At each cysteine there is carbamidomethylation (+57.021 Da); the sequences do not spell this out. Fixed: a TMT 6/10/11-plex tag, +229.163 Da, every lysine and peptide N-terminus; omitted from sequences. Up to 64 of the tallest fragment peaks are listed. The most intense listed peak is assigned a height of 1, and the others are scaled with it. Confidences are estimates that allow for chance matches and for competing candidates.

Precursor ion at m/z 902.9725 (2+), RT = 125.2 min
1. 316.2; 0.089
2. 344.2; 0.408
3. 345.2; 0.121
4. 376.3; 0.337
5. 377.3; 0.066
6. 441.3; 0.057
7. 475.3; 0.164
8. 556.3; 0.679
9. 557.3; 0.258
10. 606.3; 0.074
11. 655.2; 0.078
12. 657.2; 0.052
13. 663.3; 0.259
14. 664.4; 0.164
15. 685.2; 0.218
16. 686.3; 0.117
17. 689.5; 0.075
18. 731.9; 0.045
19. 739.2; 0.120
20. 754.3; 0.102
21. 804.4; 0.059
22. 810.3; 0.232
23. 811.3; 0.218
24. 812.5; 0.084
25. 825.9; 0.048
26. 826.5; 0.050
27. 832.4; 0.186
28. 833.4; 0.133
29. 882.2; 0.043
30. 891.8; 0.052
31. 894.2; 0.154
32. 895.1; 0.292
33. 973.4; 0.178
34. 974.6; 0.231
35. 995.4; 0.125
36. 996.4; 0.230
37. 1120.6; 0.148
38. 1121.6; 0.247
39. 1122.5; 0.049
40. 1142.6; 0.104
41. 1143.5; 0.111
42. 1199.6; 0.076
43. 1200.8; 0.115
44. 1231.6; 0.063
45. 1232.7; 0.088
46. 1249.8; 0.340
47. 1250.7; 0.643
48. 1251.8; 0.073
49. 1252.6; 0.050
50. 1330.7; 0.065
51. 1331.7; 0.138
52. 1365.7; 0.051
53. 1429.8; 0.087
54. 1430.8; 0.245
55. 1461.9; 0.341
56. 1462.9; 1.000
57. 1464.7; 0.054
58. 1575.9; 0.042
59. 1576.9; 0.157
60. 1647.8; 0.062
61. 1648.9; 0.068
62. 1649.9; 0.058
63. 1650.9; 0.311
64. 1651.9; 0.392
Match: NPDEFYFGMVK
Conf.: 99%
Theoretical neutral mass: 1803.9271 Da
Error: +1.8 ppm
Intensity explained: 46%
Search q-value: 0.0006
Source protein: U3 small nucleolar RNA-associated protein 11 (PAPYR_10212, A0ABQ8UAC1)
Protein's organism: Paratrimastix pyriformis
Observed mass: 1803.930 Da
Residues whose order the peaks leave open: none
Assignments: 316.2: a1, 344.2: b1, 376.3: y1, 377.3: y1 isotope, 441.3: b2, 475.3: y2, 556.3: b3, 557.3: b3 isotope, 606.3: y3, 657.2: a4, 663.3: y4, 685.2: b4, 686.3: b4 isotope, 804.4: a5, 810.3: y5, 832.4: b5, 894.2: p-H2O++, 973.4: y6, 995.4: b6, 1120.6: y7, 1142.6: b7, 1199.6: b8, 1231.6: y8-H2O, 1232.7: y8-NH3, 1249.8: y8, 1330.7: b9, 1429.8: b10, 1461.9: y10

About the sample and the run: Source organism: Paratrimastix pyriformis. Experimental condition: material: cells; tmt channels: differential centrifugation subcellular fractions (LOPIT). The digest was prepared with trypsin. Recorded with CID fragmentation (instrument: Orbitrap Fusion). Fragment tolerance: 0.5 m/z.